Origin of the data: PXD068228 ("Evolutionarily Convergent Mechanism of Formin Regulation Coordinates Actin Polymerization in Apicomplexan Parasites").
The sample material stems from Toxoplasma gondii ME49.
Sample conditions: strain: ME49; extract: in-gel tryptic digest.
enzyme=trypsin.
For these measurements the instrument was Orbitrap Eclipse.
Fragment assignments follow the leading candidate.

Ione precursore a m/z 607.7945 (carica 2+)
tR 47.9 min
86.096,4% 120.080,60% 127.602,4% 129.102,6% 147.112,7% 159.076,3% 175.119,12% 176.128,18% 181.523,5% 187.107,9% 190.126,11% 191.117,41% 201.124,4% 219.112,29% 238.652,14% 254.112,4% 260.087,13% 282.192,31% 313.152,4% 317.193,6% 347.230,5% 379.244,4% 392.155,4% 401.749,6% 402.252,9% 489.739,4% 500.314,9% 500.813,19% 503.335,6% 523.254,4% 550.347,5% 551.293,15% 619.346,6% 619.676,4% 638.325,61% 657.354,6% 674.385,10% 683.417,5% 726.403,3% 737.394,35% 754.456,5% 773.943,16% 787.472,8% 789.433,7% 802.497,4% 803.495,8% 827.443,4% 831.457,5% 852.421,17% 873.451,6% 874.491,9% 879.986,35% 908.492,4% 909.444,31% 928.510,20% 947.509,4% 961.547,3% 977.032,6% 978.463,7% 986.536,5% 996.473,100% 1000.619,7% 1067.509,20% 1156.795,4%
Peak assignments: {"120.080": "imm F", "159.076": "int AS", "175.119": "y1", "187.107": "int VS", "191.117": "a2", "219.112": "b2", "260.087": "int SGD", "317.193": "y3", "489.739": "y10-H2O++", "551.293": "y5", "638.325": "y6", "737.394": "y7", "852.421": "y8", "909.444": "y9", "978.463": "y10-H2O", "996.473": "y10", "1067.509": "y11"}
Best candidate: FASGDVSSFAAR
Probability correct: 0.99
Precursor error: +1.4 ppm
Bond coverage: 9 of 11
From protein: AT hook motif-containing protein (TGME49_309250, S8ESA1)
Measured neutral mass: 1213.574 Da
Order not fixed by the main ion series: S8-F9